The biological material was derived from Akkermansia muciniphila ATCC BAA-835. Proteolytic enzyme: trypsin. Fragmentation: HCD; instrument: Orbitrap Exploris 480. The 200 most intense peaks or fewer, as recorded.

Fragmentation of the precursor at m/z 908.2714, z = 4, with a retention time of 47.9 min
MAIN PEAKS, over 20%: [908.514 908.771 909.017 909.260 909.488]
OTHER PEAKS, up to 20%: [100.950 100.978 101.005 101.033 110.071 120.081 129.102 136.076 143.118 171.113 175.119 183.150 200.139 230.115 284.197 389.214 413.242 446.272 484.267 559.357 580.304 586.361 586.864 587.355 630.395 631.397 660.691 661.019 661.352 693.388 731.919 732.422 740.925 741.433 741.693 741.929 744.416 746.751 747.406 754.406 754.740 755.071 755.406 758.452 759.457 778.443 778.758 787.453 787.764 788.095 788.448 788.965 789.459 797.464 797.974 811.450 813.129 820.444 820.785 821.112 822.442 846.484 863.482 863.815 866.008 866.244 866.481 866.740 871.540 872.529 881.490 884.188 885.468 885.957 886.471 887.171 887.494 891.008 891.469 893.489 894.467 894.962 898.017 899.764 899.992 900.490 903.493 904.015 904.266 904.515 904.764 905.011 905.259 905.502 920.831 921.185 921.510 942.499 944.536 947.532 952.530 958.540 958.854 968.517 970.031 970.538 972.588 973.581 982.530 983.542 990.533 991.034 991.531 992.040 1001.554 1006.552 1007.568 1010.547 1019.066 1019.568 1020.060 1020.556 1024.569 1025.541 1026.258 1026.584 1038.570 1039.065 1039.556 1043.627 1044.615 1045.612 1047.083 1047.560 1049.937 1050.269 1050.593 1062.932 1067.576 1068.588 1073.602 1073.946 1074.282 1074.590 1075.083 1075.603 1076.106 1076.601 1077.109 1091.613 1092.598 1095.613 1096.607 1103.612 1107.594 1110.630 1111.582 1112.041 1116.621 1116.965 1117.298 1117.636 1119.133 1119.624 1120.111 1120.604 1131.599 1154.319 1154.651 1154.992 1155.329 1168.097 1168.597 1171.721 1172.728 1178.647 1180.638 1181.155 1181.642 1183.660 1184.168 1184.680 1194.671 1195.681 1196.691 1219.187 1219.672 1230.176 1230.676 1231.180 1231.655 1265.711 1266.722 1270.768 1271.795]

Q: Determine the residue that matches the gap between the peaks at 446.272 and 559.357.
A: A gap of 113.085 fits leucine or isoleucine (L/I), residue mass 113.084.

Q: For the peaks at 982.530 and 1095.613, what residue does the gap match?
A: The gap comes to 113.083. The residue that fits is leucine or isoleucine (L/I), residue mass 113.084.

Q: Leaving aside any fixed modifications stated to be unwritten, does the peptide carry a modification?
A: None.

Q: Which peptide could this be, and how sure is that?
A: AVLEAAGVRDIVAKSLGSSNHANVVKATLQALASLR
How sure: very high, 99%

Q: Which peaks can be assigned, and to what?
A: 175.119: y(1) +R, 446.272: y(4) +ASL, 559.357: y(5) +L, 630.395: y(6) +A, 758.452: y(7) +Q, 871.540: y(8) +L, 972.588: y(9) +T, 1043.627: y(10) +A, 1171.721: y(11) +K, 586.361: y(11) 2+, 1270.768: y(12) +V, 1019.066: y(20) 2+, 1075.603: y(21) 2+ +L, 1119.133: y(22) 2+ +S, 171.113: b(2) +AV, 284.197: b(3) +L, 413.242: b(4) +E, 982.530: b(10), 1095.613: b(11) +I, 1194.671: b(12) +V, 1265.711: b(13) +A, 740.925: b(15) 2+ +KS, 797.464: b(16) 2+ +L, 970.031: b(20) 2+, 1038.570: b(21) 2+ +H, 754.406: b(23) 3+ +AN, 1180.638: b(24) 2+ +V, 1230.176: b(25) 2+ +V, 820.444: b(25) 3+, 1024.569: b(31) 3+, 741.433: y(7)-NH3, 1010.547: y(20)-NH3 2+, 693.388: b(8)-H2O, 731.919: b(15)-H2O 2+, 732.422: b(15)-NH3 2+, 788.965: b(16)-NH3 2+, 143.118: a(2), 904.015: parent-NH3 4+, 110.071: imm. H, 586.864: y(11) 2+ 13C, 631.397: y(6) 13C, 754.740: b(23) 3+ 13C, 755.071: b(23) 3+ 13C2, 755.406: b(23) 3+ 13C3, 759.457: y(7) 13C, 820.785: b(25) 3+ 13C, 821.112: b(25) 3+ 13C2, 904.266: parent-NH3 4+ 13C, 904.515: parent-NH3 4+ 13C2, 904.764: parent-NH3 4+ 13C3, 970.538: b(20) 2+ 13C, 983.542: b(10) 13C, 1019.568: y(20) 2+ 13C, 1020.060: y(20) 2+ 13C2, 1020.556: y(20) 2+ 13C3, 1039.065: b(21) 2+ 13C, 1076.106: y(21) 2+ 13C, 1076.601: y(21) 2+ 13C2, 1077.109: y(21) 2+ 13C3, 1096.607: b(11) 13C, 1172.728: y(11) 13C, 1195.681: b(12) 13C, 1196.691: b(12) 13C2, 1266.722: b(13) 13C

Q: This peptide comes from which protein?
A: Small ribosomal subunit protein uS5 (rpsE, B2UQM7), residues 109 to 144.